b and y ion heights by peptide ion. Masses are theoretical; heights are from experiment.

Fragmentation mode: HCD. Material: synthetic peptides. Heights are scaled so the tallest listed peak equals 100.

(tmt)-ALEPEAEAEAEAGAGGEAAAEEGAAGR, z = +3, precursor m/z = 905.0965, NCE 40
175.119 49 y1
232.140 9 y2
301.207 18 b1
303.178 10 y3
374.215 5 y4
414.291 21 b2
431.236 29 y5
543.334 100 b3
560.279 23 y6
689.321 10 y7
760.358 21 y8
769.429 66 b5
831.396 21 y9
840.466 49 b6
902.433 27 y10
969.509 53 b7
1031.475 8 y11
1040.546 26 b8
1088.497 18 y12
1145.518 44 y13
1169.589 22 b9
1216.555 16 y14
1240.626 9 b10
1273.577 35 y15
1344.614 14 y16
1369.668 14 b11

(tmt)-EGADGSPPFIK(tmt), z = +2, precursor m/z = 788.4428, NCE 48
359.213 69 b1
376.276 86 y1
416.234 50 b2
487.271 33 b3
489.360 38 y2
602.298 100 b4
636.428 15 y3
659.320 45 b5
733.481 32 y4
746.352 42 b6
830.534 22 y5
843.405 4 b7

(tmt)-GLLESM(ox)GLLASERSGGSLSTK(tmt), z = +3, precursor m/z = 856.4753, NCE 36
287.192 52 b1
376.276 86 y1
400.276 93 b2
477.323 48 y2
513.360 86 b3
561.327 66 y9^2
564.355 59 y3
625.849 24 y10^2
642.402 100 b4
669.365 17 y11^2
677.440 24 y4
704.883 24 y12^2
729.434 34 b5
761.425 24 y13^2
764.472 17 y5
801.940 10 b13^2
817.967 14 y14^2
821.493 45 y6
845.456 17 b14^2
846.478 66 y15^2
873.966 14 b15^2
876.470 17 b6
878.514 52 y7
933.491 31 b7
963.512 21 y17^2
965.547 76 y8
1028.033 14 y18^2
1046.575 31 b8
1084.575 10 y19^2
1121.648 10 y9
1159.659 17 b9
1230.697 10 b10
1337.722 10 y11
1408.759 7 y12
1521.843 7 y13